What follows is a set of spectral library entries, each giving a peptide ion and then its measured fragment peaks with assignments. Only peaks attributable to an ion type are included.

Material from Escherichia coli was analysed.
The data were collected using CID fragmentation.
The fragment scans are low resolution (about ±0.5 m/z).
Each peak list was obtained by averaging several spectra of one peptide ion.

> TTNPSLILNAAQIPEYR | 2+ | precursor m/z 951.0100
338.20 = 0.137 y2
547.20 = 0.034 y4-NH3
564.20 = 1.000 y4
565.20 = 0.283 y4 13C
677.30 = 0.261 y5
678.40 = 0.095 y5 13C
805.30 = 0.104 y6
806.30 = 0.056 y6 13C
822.40 = 0.022 b8-H2O
823.40 = 0.023 b8-NH3
876.30 = 0.080 y7
1025.50 = 0.029 b10
1026.40 = 0.019 b10 13C
1061.50 = 0.111 y9
1062.50 = 0.042 y9 13C
1096.60 = 0.040 b11
1174.50 = 0.083 y10
1175.60 = 0.060 y10 13C
1206.60 = 0.056 b12-H2O
1207.40 = 0.030 b12-H2O 13C
1224.40 = 0.082 b12
1225.40 = 0.059 b12 13C
1287.60 = 0.065 y11
1288.60 = 0.048 y11 13C
1320.60 = 0.181 b13-NH3
1321.50 = 0.094 b13-NH3 13C
1337.50 = 0.502 b13
1338.50 = 0.327 b13 13C
Probability: 99%

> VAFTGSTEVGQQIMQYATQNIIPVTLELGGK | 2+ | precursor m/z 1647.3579
503.20 = 0.023 y5
616.40 = 0.037 y6
717.50 = 0.072 y7
718.40 = 0.034 y7 13C
892.40 = 0.031 b9
895.40 = 0.036 y9-H2O
913.50 = 1.000 y9
914.50 = 0.203 y9 13C
1026.60 = 0.266 y10
1027.50 = 0.088 y10 13C
1139.70 = 0.054 y11
1253.60 = 0.296 y12
1301.60 = 0.039 b13-NH3
1318.60 = 0.044 b13
1381.60 = 0.036 y13
1449.50 = 0.061 b14
1482.80 = 0.130 y14
1483.80 = 0.080 y14 13C
1488.90 = 0.027 y28^2
1536.80 = 0.029 y15-NH3
1553.80 = 0.198 y15
1554.90 = 0.097 y15 13C
1562.20 = 0.047 y29^2
1577.70 = 0.078 b15
1578.60 = 0.034 b15 13C
1717.00 = 0.101 y16
1722.90 = 0.033 b16-H2O
1740.70 = 0.056 b16
1828.00 = 0.042 y17-NH3
1845.00 = 0.066 y17
1895.80 = 0.018 b18-NH3
1976.20 = 0.076 y18
Probability: 99%

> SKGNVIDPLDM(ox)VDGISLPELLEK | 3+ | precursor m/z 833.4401
594.00 = 0.059 b11^2
599.40 = 0.156 b6
600.40 = 0.054 b6 13C
643.60 = 0.084 b12^2
686.40 = 0.053 a7
701.10 = 0.118 b13^2
714.40 = 0.232 b7
715.50 = 0.103 b7 13C
728.50 = 0.729 y6
786.10 = 0.619 b15^2
841.60 = 0.161 y7
842.60 = 0.101 y7 13C
877.20 = 0.196 b17-H2O^2
885.90 = 0.207 b17^2
893.20 = 0.227 y16^2
924.60 = 0.067 b9
928.60 = 1.000 y8
929.60 = 0.409 y8 13C
950.60 = 0.178 y17^2
1039.70 = 0.070 b10
1041.60 = 0.099 y9
1042.60 = 0.056 y9 13C
1056.70 = 0.052 y19^2
1098.60 = 0.201 y10
1099.60 = 0.081 y10 13C
1112.20 = 0.056 b21^2
1176.80 = 0.054 b22^2
1213.70 = 0.179 y11
1214.60 = 0.102 y11 13C
Probability: 99%